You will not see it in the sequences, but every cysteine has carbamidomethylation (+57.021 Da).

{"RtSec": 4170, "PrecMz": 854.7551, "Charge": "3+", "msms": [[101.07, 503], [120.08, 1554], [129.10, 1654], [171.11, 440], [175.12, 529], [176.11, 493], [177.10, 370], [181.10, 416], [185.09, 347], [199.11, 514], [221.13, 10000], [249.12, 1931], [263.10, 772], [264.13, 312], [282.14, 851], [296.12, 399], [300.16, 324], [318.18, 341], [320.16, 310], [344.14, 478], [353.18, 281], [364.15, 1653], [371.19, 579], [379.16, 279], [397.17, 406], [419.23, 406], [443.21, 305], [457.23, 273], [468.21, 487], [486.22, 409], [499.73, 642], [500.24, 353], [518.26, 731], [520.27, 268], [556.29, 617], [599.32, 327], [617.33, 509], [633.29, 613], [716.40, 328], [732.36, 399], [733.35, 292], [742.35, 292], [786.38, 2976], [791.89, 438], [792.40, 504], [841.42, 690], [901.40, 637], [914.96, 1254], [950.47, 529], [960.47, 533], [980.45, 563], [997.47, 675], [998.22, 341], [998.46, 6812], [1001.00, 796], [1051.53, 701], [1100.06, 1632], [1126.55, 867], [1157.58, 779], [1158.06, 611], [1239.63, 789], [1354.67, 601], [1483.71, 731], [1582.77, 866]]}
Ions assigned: 221.13 [a2]; 998.46 [y8]; 786.38 [y6]; 249.12 [b2]; 364.15 [b3]; 1100.06 [y19²⁺]; 120.08 [imm. F]; 914.96 [y15²⁺]; 1126.55 [y9]; 1582.77 [y13]; 282.14 [internal PTT-H2O]; 1001.00 [y17²⁺]; 1239.63 [y10]; 1157.58 [y20²⁺]; 263.10 [internal FD]; 518.26 [internal PTTAF]; 1483.71 [y12]; 1051.53 [y18²⁺]; 841.42 [y14²⁺]; 499.73 [y8²⁺]; 901.40 [y7]; 556.29 [y4]; 1354.67 [y11]; 371.19 [internal PTTA]; 980.45 [y8-H2O]; 175.12 [y1]; 950.47 [y16²⁺]; 199.11 [internal PT]; 617.33 [internal PTTAFV]; 792.40 [y13²⁺ isotope]; 344.14 [internal VED]; 171.11 [internal PT-CO]; 791.89 [y13²⁺]; 181.10 [internal PT-H2O]; 419.23 [internal TAFV]; 318.18 [internal AFV]; 300.16 [internal PTT]; 320.16 [internal TAF]; 443.21 [internal VVED]; 733.35 [y12-H2O²⁺]; 742.35 [y12²⁺]; 457.23 [internal VEDL]
Rank 1: TFDPTTAFVVEDLKPN(+0.98)TEYAFR, secure, 99%
Modified residues: deamidation on N16 | Elemental formula: C118H172N26O38 | Intensity explained: 82% | Bond coverage: 17 of 21 | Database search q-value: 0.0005 | Order taken from the database: T1-F2, T17-E18, Y19-F21

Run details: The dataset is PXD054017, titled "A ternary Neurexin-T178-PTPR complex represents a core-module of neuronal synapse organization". The study covers Mus musculus and Rattus norvegicus. Sample conditions: genotype: T178B knockdown (shRNA); treatment: affinity purification with anti-PTPRS; method: Q Exactive HF-X, HCD top25. Protein cleavage by trypsin.